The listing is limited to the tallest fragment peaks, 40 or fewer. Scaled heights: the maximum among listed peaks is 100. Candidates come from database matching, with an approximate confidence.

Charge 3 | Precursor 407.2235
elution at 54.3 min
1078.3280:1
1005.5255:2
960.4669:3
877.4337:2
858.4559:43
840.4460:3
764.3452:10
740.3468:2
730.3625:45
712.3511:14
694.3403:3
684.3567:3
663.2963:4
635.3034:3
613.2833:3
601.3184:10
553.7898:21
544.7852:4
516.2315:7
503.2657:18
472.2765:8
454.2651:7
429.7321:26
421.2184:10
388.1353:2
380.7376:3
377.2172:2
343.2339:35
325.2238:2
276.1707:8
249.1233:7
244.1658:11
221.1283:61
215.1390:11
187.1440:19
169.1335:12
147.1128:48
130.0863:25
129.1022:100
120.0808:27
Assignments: [(129.1022, "y1-H2O"), (147.1128, "y1"), (343.2339, "b3"), (130.0863, "y1-NH3"), (553.7898, "y9 2+"), (187.1440, "a2"), (503.2657, "y8 2+"), (215.1390, "b2"), (472.2765, "b4"), (454.2651, "b4-H2O"), (544.7852, "y9-H2O 2+"), (1005.5255, "y8"), (877.4337, "y7"), (325.2238, "b3-H2O")]
Peptide matches: {"LTKEQDETKK": "very strong"}
Explained intensity: 48%; Species: Homo sapiens; Order not shown by the fragments: Q5-K9

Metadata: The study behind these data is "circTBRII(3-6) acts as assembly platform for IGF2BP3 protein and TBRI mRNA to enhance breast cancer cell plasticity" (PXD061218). Sample source (organism): Homo sapiens. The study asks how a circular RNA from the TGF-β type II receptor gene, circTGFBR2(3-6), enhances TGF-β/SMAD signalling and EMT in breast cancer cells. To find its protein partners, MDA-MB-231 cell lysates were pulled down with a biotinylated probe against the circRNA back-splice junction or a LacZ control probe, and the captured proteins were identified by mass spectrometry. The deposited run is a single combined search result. Experimental condition: strain: MDA-MB-231; material: cell lysate; extract: RNA pull-down with biotinylated antisense probe, on-bead tryptic digest. The protein sample was treated with trypsin for digestion. The instrument in this experiment was Orbitrap Exploris 480; ions were fragmented by HCD.